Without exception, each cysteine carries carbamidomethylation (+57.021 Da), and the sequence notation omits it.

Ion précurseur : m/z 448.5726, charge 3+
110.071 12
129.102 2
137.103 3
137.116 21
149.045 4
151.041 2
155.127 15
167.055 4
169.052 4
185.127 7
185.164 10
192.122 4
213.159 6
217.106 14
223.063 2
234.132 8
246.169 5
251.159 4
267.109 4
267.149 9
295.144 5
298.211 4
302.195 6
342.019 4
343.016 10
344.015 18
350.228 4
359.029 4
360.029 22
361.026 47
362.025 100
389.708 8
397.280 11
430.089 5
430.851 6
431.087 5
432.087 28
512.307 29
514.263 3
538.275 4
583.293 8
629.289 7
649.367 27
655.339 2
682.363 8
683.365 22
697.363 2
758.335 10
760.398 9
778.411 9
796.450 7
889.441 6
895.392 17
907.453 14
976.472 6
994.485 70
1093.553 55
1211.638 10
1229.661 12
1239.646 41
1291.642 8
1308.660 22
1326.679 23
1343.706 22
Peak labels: y8 at 994.485 | y9 at 1093.553 | y4 at 512.307 | y5 at 649.367 | precursor at 1343.706 | y7 at 907.453 | y10 at 1229.661 | immonium H at 110.071 | y3 at 397.280 | y6-18 at 760.398 | y6 at 778.411 | y6^2 at 389.708 | b2-17 at 234.132 | y1 at 185.127 | y7-18 at 889.441 | y8-18 at 976.472 | b2 at 251.159 | y2 at 298.211 | b3 at 350.228 | y9-18^2 at 538.275
Match: NK(+8.01)VSEEHDVLR(+10.01) [99%]
Modified residues: a heavy SILAC label on K2 and a heavy SILAC label on R11
Formula: C43[13C]12H92N12[15N]6O20
Theoretical neutral mass: 1342.6960 Da
Precursor mass error: -0.0 ppm
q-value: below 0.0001
Taxon: Homo sapiens
Neutral mass: 1342.696 Da

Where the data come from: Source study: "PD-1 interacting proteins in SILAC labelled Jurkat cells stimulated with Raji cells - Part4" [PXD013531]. The sample analysed here came from Homo sapiens. The sample: strain: Jurkat T cells with heavy-labelled Raji B cells; material: PD-1-OST affinity-purified complexes from cell lysate; extract: Strep-Tactin affinity purification. The proteins were cleaved with trypsin. Tandem mass spectra were obtained on Orbitrap Fusion Lumos. Multiply charged fragments may be listed at their singly charged m/z, since the data were charge-deconvoluted.